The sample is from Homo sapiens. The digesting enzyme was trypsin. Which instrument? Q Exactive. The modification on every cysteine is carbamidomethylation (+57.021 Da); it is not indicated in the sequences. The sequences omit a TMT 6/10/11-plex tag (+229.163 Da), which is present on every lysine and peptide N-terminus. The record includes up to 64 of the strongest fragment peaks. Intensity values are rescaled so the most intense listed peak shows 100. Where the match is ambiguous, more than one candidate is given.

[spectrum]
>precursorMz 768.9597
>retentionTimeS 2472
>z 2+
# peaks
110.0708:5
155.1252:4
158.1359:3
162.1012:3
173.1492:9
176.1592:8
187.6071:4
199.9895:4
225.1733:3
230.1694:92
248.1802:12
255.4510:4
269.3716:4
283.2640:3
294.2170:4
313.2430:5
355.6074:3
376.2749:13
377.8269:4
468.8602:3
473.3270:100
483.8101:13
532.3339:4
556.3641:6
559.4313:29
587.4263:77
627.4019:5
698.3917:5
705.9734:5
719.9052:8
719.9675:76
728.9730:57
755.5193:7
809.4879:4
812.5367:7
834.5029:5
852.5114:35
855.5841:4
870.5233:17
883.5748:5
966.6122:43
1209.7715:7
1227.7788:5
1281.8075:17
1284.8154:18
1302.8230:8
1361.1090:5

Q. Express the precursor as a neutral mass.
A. 1535.905 Da. Working: subtract the proton mass 1.00728 from the m/z, then multiply by 2.

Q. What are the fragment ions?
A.
376.2749	y1 +K
473.3270	y2 +P
587.4263	b1 +K
755.5193	b3 +PA
812.5367	b4 +G
883.5748	b5 +A
556.3641	y3-H3PO4
627.4019	y4-H3PO4
852.5114	y7-H3PO4
966.6122	b6-H3PO4
483.8101	b6-H3PO4++
532.3339	b7-H3PO4++
559.4313	a1
855.5841	a5
719.9675	precursor-H3PO4++
230.1694	tag ion

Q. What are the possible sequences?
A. KPAGAT(ph)PK, probability 99%

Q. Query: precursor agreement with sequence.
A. Calculated m/z 768.9595 implies an error of +0.2 ppm.

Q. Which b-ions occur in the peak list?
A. b1, b3, b4 and b5.

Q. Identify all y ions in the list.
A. y1 and y2.